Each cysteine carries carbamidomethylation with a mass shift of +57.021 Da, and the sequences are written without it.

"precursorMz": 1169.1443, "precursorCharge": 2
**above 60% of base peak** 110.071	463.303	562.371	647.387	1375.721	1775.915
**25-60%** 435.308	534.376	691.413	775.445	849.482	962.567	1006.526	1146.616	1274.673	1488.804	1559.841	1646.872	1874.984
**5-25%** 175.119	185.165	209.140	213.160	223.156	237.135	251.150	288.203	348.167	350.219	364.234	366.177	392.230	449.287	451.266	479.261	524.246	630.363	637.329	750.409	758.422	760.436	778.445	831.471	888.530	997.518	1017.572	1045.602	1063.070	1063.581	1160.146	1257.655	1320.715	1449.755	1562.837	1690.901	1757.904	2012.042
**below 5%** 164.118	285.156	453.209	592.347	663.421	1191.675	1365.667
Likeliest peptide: VLLHVESALTQEEIQPVYLR [very high]
PTMs: none
Formula: C106H173N27O32
Theoretical neutral mass: 2336.2740 Da
Precursor mass error: +0.0 ppm
Explained intensity: 96%
Precursor neutral mass: 2336.274 Da
Peak identities:
| m/z | ion |
|---|---|
| 110.071 | imm(H) |
| 175.119 | y1 |
| 185.165 | a2 |
| 209.140 | internal HV-CO |
| 213.160 | b2 |
| 223.156 | internal LH-CO |
| 237.135 | internal HV |
| 251.150 | internal LH |
| 288.203 | y2 |
| 348.167 | internal HVE-H2O |
| 350.219 | internal LHV |
| 364.234 | internal LLH |
| 366.177 | internal HVE |
| 435.308 | a4 |
| 451.266 | y3 |
| 453.209 | internal HVES |
| 463.303 | b4 |
| 479.261 | internal LHVE |
| 534.376 | a5 |
| 562.371 | b5 |
| 630.363 | y5-NH3 |
| 647.387 | y5 |
| 663.421 | a6 |
| 691.413 | b6 |
| 758.422 | y6-NH3 |
| 760.436 | b7-H2O |
| 775.445 | y6 |
| 778.445 | b7 |
| 831.471 | b8-H2O |
| 849.482 | b8 |
| 888.530 | y7 |
| 962.567 | b9 |
| 997.518 | y17-H2O 2+ |
| 1006.526 | y17 2+ |
| 1017.572 | y8 |
| 1045.602 | b10-H2O |
| 1063.070 | y18 2+ |
| 1063.581 | y18 2+ isotope |
| 1146.616 | y9 |
| 1160.146 | p-H2O 2+ |
| 1191.675 | b11 |
| 1257.655 | y10-NH3 |
| 1274.673 | y10 |
| 1320.715 | b12 |
| 1375.721 | y11 |
| 1449.755 | b13 |
| 1488.804 | y12 |
| 1559.841 | y13 |
| 1562.837 | b14 |
| 1646.872 | y14 |
| 1690.901 | b15 |
| 1757.904 | y15-H2O |
| 1775.915 | y15 |
| 1874.984 | y16 |
| 2012.042 | y17 |

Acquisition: Protease for the digest: trypsin. MS2 spectra: HCD, acquired on Orbitrap Exploris 480.